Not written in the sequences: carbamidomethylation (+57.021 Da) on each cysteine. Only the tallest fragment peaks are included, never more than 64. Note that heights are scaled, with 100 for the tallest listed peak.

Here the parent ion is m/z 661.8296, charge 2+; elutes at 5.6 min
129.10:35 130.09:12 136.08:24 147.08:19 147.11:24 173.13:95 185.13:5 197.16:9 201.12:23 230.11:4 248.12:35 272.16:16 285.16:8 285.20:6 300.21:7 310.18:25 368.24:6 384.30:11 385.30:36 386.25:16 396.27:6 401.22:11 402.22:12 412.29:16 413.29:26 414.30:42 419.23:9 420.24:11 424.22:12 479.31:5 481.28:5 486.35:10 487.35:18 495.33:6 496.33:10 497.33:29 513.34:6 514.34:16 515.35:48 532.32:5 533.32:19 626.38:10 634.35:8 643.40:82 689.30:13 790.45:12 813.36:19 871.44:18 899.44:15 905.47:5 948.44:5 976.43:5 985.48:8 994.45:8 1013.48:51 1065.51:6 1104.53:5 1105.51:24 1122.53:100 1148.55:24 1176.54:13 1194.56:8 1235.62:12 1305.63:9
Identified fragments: 129.10 -> y1-H2O | 130.09 -> y1-NH3 | 136.08 -> imm Y | 147.11 -> y1 | 173.13 -> a2 | 201.12 -> b2 | 310.18 -> y2 | 424.22 -> y3 | 634.35 -> y5 | 689.30 -> b6 | 790.45 -> y6 | 871.44 -> a8 | 899.44 -> b8 | 905.47 -> y7 | 985.48 -> a9 | 1013.48 -> b9 | 1065.51 -> y8 | 1104.53 -> y9-H2O | 1105.51 -> y9-NH3 | 1122.53 -> y9 | 1148.55 -> a10 | 1176.54 -> b10 | 1235.62 -> y10
Proposed peptide: SLGCDRPINYK
Confidence in the match: 99%
Other candidates: none
Mass error: -0.2 ppm
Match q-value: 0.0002

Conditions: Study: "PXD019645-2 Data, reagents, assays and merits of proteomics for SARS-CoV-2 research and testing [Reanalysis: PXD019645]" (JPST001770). Enzymatic digestion was performed using trypsin. Instrument used: Orbitrap Fusion Lumos.